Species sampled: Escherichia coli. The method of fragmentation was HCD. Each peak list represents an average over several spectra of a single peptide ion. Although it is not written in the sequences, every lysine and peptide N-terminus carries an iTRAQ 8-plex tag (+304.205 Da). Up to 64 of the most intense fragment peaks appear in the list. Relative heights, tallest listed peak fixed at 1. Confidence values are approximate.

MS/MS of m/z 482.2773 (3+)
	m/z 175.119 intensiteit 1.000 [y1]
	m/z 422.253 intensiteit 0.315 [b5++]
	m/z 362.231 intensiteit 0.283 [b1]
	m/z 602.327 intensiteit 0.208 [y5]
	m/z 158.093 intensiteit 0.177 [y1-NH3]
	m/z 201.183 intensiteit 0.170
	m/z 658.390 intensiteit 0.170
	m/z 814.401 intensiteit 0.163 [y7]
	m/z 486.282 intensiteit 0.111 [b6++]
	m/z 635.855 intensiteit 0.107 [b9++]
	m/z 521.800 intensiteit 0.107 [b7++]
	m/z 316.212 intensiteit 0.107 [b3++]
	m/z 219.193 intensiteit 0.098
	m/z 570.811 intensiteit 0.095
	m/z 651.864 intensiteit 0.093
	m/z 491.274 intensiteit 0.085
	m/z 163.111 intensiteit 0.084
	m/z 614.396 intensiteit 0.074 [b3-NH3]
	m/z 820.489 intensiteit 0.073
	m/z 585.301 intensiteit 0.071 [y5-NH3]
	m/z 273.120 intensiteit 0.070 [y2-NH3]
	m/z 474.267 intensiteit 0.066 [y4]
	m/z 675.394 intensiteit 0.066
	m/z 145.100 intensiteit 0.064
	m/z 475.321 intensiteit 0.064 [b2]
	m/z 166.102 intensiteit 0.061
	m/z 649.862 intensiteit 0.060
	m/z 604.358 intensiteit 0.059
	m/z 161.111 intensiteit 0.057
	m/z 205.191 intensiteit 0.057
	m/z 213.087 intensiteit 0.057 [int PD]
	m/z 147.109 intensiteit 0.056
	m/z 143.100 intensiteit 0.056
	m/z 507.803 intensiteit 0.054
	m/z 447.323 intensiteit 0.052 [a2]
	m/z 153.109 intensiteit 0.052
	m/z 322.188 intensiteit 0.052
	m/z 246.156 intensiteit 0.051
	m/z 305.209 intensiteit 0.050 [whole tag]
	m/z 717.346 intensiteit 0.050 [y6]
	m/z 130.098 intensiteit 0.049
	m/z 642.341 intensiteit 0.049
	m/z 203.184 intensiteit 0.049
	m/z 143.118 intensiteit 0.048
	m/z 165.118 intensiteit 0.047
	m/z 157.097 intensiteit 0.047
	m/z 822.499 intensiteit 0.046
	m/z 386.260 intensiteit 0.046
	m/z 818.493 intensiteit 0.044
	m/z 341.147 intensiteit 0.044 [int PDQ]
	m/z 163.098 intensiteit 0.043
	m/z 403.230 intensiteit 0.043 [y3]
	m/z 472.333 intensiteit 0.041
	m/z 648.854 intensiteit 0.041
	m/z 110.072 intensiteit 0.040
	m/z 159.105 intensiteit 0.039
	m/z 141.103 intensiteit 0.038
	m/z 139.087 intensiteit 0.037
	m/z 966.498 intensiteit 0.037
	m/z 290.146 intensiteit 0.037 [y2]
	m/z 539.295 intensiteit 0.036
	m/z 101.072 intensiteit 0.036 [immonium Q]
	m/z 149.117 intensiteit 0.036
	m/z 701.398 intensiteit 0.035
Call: GIRPDQALDR, very high
Calculated monoisotopic mass: 1443.8101 Da
Bonds covered: 9 of 9